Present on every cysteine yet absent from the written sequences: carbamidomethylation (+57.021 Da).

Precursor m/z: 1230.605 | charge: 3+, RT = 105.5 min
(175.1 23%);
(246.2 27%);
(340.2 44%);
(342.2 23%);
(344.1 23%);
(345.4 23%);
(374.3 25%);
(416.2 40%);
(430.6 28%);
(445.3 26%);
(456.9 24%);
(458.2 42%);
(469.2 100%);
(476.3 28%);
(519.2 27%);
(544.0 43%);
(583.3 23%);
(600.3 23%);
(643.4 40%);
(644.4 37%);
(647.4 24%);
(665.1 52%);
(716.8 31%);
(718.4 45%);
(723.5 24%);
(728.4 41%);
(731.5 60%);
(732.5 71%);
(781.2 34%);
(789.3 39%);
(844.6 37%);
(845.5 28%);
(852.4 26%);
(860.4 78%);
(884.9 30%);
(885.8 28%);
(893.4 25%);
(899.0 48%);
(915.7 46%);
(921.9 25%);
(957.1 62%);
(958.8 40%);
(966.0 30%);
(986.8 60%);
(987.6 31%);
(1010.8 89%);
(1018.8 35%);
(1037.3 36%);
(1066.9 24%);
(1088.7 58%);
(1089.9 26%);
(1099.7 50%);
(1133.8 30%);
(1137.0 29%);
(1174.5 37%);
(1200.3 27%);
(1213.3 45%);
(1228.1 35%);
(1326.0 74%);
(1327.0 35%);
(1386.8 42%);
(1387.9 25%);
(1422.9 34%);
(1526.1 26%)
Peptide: TREEMAAALDANILCFNVESEPELAALSEVAVAR
Conf.: 0.99
Also possible: -
Mods: only the fixed ones
Molecular formula: C157H257N43O55S2
Theoretical neutral mass: 3688.8077 Da
Intensity explained: 38%
Bond coverage: 17 of 33
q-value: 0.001
Observed mass: 3688.793 Da
Stretches of unproven order: T1-M5, L9-D10, A11-I13, L14-V18, E19-E21, P22-E23, S28-V30
Peak annotations:
- b_18²⁺, 1010.8
- b_8, 860.4
- y_13, 1326.0
- y_7, 731.5
- y_10, 986.8
- b_10, 1088.7
- y_11, 1099.7
- y_9, 915.7
- b_6, 718.4
- b_13, 1386.8
- y_4, 416.2
- b_7, 789.3
- y_8, 844.6
- y_13 M+1, 1327.0
- y_10 M+1, 987.6
- y_2, 246.2
- y_22-H2O²⁺, 1200.3
- b_13 M+1, 1387.9
- b_5, 647.4
- y_1, 175.1
- y_3, 345.4

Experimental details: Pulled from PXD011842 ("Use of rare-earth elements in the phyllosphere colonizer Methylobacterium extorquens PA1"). This sample is of Methylorubrum extorquens PA1 origin. The study examines how rare-earth elements such as La3+ regulate methanol dehydrogenases and other proteins in the phyllosphere bacterium Methylobacterium extorquens PA1. Proteomes of bacteria recovered from Arabidopsis thaliana leaves (in planta) were compared with those of bacteria grown on plates, and La3+-regulated proteins were identified in defined media. The sample: strain: PA1; material: bacterial cells. Digestion: trypsin. For these measurements the instrument was Orbitrap Fusion and fragmentation was done by HCD. The fragment scans are low resolution (about ±0.5 m/z).